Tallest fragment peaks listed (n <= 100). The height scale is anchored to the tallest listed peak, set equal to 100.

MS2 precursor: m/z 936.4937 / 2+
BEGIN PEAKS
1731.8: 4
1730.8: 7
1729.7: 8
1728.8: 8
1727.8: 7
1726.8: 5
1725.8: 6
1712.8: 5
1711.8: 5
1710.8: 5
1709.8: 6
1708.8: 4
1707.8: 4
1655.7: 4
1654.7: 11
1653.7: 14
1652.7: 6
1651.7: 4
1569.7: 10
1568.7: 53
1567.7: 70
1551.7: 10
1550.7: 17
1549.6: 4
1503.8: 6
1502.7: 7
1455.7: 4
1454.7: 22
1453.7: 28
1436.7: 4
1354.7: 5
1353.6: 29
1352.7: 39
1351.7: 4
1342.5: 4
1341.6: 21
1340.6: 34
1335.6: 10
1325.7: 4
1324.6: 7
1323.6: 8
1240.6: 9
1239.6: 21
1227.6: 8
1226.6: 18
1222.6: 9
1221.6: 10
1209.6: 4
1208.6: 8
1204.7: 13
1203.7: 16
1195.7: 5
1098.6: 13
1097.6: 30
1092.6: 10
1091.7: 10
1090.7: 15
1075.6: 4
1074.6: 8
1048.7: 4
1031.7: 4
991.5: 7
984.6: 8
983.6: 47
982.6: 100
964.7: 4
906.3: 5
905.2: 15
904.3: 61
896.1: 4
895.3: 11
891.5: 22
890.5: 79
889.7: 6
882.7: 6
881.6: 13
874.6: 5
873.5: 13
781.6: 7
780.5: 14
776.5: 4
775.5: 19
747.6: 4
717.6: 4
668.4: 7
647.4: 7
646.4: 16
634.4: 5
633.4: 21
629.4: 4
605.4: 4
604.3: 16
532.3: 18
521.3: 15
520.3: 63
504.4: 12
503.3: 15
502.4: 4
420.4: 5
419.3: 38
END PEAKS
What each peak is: 520.3 (y4) | 633.4 (y5 +L) | 780.5 (y6 +F) | 982.6 (y8 +TT) | 1097.6 (y9 +D) | 1226.6 (y10 +E) | 1340.6 (y11 +N) | 1453.7 (y12 +L) | 419.3 (b1 +(+304.21)-N) | 532.3 (b2 +L) | 646.4 (b3 +N) | 775.5 (b4 +E) | 890.5 (b5 +D) | 991.5 (b6 +T) | 1092.6 (b7 +T) | 1239.6 (b8 +F) | 1352.7 (b9 +L) | 502.4 (y4-H2O) | 503.3 (y4-NH3) | 1208.6 (y10-H2O) | 1323.6 (y11-NH3) | 1436.7 (y12-NH3) | 629.4 (b3-NH3) | 873.5 (b5-NH3) | 1074.6 (b7-H2O) | 1221.6 (b8-H2O) | 1335.6 (b9-NH3) | 747.6 (a4) | 420.4 (b1 M+1) | 521.3 (y4 M+1) | 634.4 (y5 M+1) | 647.4 (b3 M+1) | 776.5 (b4 M+1) | 781.6 (y6 M+1) | 874.6 (b5-NH3 M+1) | 891.5 (b5 M+1) | 983.6 (y8 M+1) | 1098.6 (y9 M+1) | 1227.6 (y10 M+1) | 1240.6 (b8 M+1) | 1324.6 (y11-NH3 M+1) | 1341.6 (y11 M+1) | 1353.6 (b9 M+1) | 1454.7 (y12 M+1)
ID: (+304.21)-NLNEDTTFLPFTR
Match confidence: very strong
Modified residues: an iTRAQ 8-plex tag on the N-terminus | Chemical formula: C77[13C]7H130N21[15N]O26 | Monoisotopic mass: 1870.9732 Da | Precursor mass error: -0.2 ppm | Explained intensity: 60% | Bonds covered: 9 of 12 | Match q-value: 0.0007 | Precursor neutral mass: 1870.973 Da | Order not shown by the fragments: P10-R13

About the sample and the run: The sample under study is from Rattus rattus. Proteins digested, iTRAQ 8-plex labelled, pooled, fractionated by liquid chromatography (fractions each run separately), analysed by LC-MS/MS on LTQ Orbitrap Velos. Digestion protease: trypsin. Instrument and fragmentation method: LTQ Orbitrap Velos, CID. Fragment tolerance: 0.5 m/z.